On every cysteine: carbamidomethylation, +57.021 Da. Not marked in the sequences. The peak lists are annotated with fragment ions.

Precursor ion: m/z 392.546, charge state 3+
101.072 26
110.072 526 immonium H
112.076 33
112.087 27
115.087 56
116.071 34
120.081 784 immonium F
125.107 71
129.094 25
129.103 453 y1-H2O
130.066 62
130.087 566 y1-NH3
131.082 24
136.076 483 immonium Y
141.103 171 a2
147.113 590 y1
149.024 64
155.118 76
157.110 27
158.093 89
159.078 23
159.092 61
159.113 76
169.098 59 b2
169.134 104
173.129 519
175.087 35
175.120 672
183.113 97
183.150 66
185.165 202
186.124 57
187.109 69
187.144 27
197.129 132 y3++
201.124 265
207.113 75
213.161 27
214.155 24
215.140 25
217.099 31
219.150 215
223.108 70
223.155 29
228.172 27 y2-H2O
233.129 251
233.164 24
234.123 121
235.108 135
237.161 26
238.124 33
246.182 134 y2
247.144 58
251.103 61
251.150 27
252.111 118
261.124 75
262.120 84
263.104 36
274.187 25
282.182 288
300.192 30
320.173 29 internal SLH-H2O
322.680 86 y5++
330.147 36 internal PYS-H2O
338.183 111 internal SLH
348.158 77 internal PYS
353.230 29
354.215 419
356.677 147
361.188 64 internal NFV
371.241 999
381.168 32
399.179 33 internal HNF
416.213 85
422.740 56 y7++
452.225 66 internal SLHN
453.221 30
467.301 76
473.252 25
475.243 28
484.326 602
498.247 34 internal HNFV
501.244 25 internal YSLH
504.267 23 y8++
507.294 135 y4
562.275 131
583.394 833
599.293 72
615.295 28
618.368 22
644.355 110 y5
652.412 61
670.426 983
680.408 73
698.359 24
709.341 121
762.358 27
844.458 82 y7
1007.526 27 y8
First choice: APYSLHNFVK
Confidence in the match: 0.99
Calculated mass: 1174.6135 Da
Backbone bonds with an ion: 7 of 9
Taxon: Neurospora crassa
Measured neutral mass: 1174.616 Da
Order not shown by the fragments: A1-P2, S4-L5

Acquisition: Sample source (organism): Neurospora crassa. Sample conditions: strain: FGSC 2489; genotype: wild type; medium: Vogel's salts, pre-grown on 2% sucrose; treatment: cellobiose; dose: 0.5%; time: 2 minute. The digest was prepared with trypsin. The instrument was Q Exactive.